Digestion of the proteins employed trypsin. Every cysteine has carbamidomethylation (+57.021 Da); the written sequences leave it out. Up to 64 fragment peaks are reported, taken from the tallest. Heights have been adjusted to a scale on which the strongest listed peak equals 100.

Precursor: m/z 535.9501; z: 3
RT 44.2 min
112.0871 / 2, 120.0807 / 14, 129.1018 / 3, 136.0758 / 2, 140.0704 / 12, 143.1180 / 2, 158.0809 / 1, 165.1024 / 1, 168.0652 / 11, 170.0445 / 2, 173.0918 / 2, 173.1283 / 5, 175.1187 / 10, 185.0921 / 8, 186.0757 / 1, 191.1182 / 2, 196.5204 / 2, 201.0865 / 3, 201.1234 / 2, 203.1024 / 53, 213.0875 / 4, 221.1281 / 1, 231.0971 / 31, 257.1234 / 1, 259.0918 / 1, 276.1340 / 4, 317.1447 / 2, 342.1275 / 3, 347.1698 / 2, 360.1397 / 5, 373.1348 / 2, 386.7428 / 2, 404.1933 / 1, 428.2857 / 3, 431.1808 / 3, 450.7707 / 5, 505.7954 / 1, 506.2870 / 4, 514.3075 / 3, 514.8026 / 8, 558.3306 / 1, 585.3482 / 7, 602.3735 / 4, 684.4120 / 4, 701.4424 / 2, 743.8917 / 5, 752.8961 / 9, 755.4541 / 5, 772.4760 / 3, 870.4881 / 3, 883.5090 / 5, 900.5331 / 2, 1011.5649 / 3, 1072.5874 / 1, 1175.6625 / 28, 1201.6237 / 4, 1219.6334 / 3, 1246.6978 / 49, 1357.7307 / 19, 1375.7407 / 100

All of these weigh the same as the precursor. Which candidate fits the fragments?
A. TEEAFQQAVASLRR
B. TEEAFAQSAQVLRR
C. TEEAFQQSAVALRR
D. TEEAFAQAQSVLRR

Pick A, TEEAFQQAVASLRR.

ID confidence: secure
Assigned peaks:
- imm R-17, 112.0871
- imm F, 120.0807
- int(EA-28), 173.0918
- int(SL-28), 173.1283
- y1, 175.1187
- int(EA), 201.0865
- int(SL), 201.1234
- a2, 203.1024
- b2-18, 213.0875
- b2, 231.0971
- int(QQ), 257.1234
- int(EE), 259.0918
- int(FQ), 276.1340
- b3-18, 342.1275
- int(AFQ), 347.1698
- b3, 360.1397
- y7(2+), 386.7428
- int(FQQ), 404.1933
- b4, 431.1808
- y8(2+), 450.7707
- y9-18(2+), 505.7954
- y9-17(2+), 506.2870
- y4-17, 514.3075
- y9(2+), 514.8026
- y5-17, 585.3482
- y5, 602.3735
- y6-17, 684.4120
- y6, 701.4424
- y13-18(2+), 743.8917
- y13(2+), 752.8961
- y7-17, 755.4541
- y7, 772.4760
- y8-17, 883.5090
- y8, 900.5331
- y9-17, 1011.5649
- y10, 1175.6625
- y11, 1246.6978
- y12-18, 1357.7307
- y12, 1375.7407